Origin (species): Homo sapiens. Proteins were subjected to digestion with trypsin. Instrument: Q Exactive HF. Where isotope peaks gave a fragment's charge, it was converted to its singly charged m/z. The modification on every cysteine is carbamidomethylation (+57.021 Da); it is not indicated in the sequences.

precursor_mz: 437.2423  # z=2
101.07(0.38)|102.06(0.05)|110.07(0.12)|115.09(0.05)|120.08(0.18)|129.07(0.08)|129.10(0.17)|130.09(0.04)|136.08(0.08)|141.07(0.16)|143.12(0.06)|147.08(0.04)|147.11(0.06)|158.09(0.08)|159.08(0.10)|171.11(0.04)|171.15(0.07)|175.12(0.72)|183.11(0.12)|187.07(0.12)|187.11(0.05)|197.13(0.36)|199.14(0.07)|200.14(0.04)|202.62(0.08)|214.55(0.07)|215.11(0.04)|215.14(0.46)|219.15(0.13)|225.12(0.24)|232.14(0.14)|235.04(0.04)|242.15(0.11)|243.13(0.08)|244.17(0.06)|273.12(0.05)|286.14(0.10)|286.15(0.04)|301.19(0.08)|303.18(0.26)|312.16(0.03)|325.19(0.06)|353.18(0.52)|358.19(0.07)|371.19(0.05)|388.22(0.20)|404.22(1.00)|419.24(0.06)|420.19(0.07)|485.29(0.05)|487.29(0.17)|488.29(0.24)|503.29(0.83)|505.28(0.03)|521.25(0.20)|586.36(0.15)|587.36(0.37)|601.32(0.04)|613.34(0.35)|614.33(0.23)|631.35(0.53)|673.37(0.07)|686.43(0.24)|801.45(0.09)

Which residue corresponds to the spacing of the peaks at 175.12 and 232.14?
Here the gap is 57.02, a match for glycine (G) with its residue mass of 57.02.

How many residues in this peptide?
8 amino acid residues.

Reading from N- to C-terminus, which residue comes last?
Arginine (R)

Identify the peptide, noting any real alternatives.
ELQVTAGR, 99%

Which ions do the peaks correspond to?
[(404.22, "y4"), (503.29, "y5"), (175.12, "y1"), (631.35, "y6"), (353.18, "b3-H2O"), (215.14, "a2"), (101.07, "Imm-Q"), (613.34, "y6-H2O"), (303.18, "y3"), (225.12, "b2-H2O"), (614.33, "y6-NH3"), (232.14, "y2"), (242.15, "internal-LQ"), (202.62, "y4++"), (129.07, "internal-AG"), (158.09, "y1-NH3"), (243.13, "b2"), (371.19, "b3"), (485.29, "y5-H2O"), (102.06, "a1"), (286.15, "y3-NH3"), (215.11, "y2-NH3")]

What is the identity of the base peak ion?
It is y4 at m/z 404.22: the last 4 residues (TAGR), charge 1+.

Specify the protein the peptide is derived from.
Keratin, type II cytoskeletal 75 (KRT75, O95678), residues 348 to 355 (shared; other genes: 2).

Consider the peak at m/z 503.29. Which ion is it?
m/z 503.29 is assigned as y5, that is, the last 5 residues (VTAGR), charge 1+.